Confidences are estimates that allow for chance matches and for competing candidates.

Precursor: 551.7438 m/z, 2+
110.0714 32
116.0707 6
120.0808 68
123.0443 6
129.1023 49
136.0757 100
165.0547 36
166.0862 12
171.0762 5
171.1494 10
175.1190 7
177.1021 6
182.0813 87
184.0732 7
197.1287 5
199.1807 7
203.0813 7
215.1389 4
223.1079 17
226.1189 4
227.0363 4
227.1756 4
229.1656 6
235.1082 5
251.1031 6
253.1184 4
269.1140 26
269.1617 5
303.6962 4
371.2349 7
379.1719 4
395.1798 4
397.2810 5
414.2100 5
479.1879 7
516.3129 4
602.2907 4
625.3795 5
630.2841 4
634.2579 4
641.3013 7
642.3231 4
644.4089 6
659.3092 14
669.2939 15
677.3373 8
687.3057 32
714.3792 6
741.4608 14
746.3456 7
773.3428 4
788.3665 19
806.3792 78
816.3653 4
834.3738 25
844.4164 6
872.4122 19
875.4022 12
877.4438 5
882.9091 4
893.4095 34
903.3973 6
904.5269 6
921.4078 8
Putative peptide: EQRESGFSY [0.99]
Precursor mass error: +0.3 ppm
Organism: Homo sapiens
Neutral mass: 1101.473 Da
Peak annotations:
- F immonium, 120.0808
- Y immonium, 136.0757
- y_1, 182.0813
- int. FS, 235.1082
- y_2-H2O, 251.1031
- y_2, 269.1140
- b_3, 414.2100
- a_5, 602.2907
- b_5, 630.2841
- a_6, 659.3092
- b_6-H2O, 669.2939
- b_6, 687.3057
- a_7, 806.3792
- b_7-H2O, 816.3653
- b_7, 834.3738
- a_8, 893.4095
- b_8-H2O, 903.3973
- b_8, 921.4078

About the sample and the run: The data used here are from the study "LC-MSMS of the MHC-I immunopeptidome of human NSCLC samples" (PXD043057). The sample was prepared from Homo sapiens. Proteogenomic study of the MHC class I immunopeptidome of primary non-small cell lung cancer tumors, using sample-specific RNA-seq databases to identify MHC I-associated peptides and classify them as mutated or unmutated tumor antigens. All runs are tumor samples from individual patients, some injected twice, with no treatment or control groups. Sample details: material: lung tumor tissue; clinical group: non-small cell lung carcinoma; extract: MHC class I immunoprecipitation (W6/32), eluted peptides. Protease treatment was omitted before the peptides were measured. Instrument = orbitrap.